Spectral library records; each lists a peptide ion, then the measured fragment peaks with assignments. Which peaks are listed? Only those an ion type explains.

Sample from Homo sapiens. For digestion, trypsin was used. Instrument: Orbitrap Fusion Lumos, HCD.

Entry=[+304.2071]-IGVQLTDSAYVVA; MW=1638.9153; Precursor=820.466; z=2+
136.076 568 = imm(Y), 189.123 109 = y2,
286.103 359 = internal TDS-H2O, 304.114 94 = internal TDS,
312.155 99 = internal LTD-H2O, 322.140 39 = internal SAY,
330.166 56 = internal LTD, 390.305 57 = a1,
418.299 300 = b1, 442.266 59 = internal VQLT,
475.320 125 = b2, 546.395 64 = a3,
574.388 501 = b3, 702.447 1000 = b4,
815.530 595 = b5, 916.580 90 = b6,
1031.606 102 = b7, 1118.638 119 = b8,
1119.640 120 = b8 M+1, 1171.665 61 = b9-H2O,
1189.675 191 = b9
Confidence in the match: secure

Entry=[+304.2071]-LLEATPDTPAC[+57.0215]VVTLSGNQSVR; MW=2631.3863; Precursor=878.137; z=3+
141.102 54 = internal PA-CO, 169.097 65 = internal PA,
175.119 101 = y1, 201.123 25 = internal VT,
213.087 128 = internal PD, 232.111 76 = internal C[+57.0215]V-CO,
260.106 62 = internal C[+57.0215]V, 274.187 34 = y2,
296.124 58 = internal TPD-H2O, 305.214 27 = whole tag,
314.135 240 = internal TPD, 329.128 226 = internal PAC[+57.0215],
361.220 51 = y3, 390.304 20 = a1,
418.299 139 = b1, 428.196 98 = internal PAC[+57.0215]V,
472.251 27 = y4-NH3, 482.225 51 = internal PDTPA,
489.278 21 = y4, 527.264 38 = internal PAC[+57.0215]VV,
531.383 115 = b2, 586.293 19 = y5-NH3,
603.321 55 = y5, 642.255 23 = internal PDTPAC[+57.0215],
660.342 369 = y6, 660.426 276 = b3,
703.469 25 = a4, 729.365 20 = y7-H2O,
730.349 21 = y7-NH3, 731.463 349 = b4,
747.374 562 = y7, 804.516 52 = a5,
814.500 131 = b5-H2O, 832.510 1000 = b5,
860.458 328 = y8, 929.560 24 = b6,
943.494 24 = y9-H2O, 944.485 33 = y9-NH3,
961.505 590 = y9, 1042.562 31 = y10-H2O,
1044.589 200 = b7, 1060.573 509 = y10,
1117.639 38 = a8, 1127.626 105 = b8-H2O,
1145.637 446 = b8, 1159.642 174 = y11,
1313.725 68 = b10, 1319.672 129 = y12,
1390.710 65 = y13, 1391.711 78 = y13 M+1,
1473.752 20 = b11, 1487.761 170 = y14,
1488.763 186 = y14 M+1
Confidence in the match: secure

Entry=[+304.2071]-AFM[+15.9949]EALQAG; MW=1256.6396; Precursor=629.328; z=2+
120.081 18 = imm(F), 147.077 32 = y2,
257.125 254 = y3-H2O, 258.109 73 = y3-NH3,
275.135 71 = y3, 305.214 30 = whole tag,
313.187 46 = internal ALQ, 330.112 11 = internal M[+15.9949]EA-H2O,
348.123 24 = internal M[+15.9949]EA, 348.257 29 = a1,
371.193 14 = y4-NH3, 376.252 232 = b1,
424.154 59 = internal FM[+15.9949]E, 495.191 17 = internal FM[+15.9949]EA,
495.326 61 = a2, 523.321 776 = b2,
606.358 66 = b3-CH4SO, 670.356 331 = b3,
735.400 173 = b4-CH4SO, 771.404 56 = a4,
799.398 688 = b4, 806.437 316 = b5-CH4SO,
842.441 111 = a5, 852.424 28 = b5-H2O,
870.435 1000 = b5, 919.521 113 = b6-CH4SO,
955.524 66 = a6, 983.519 289 = b6
Confidence in the match: secure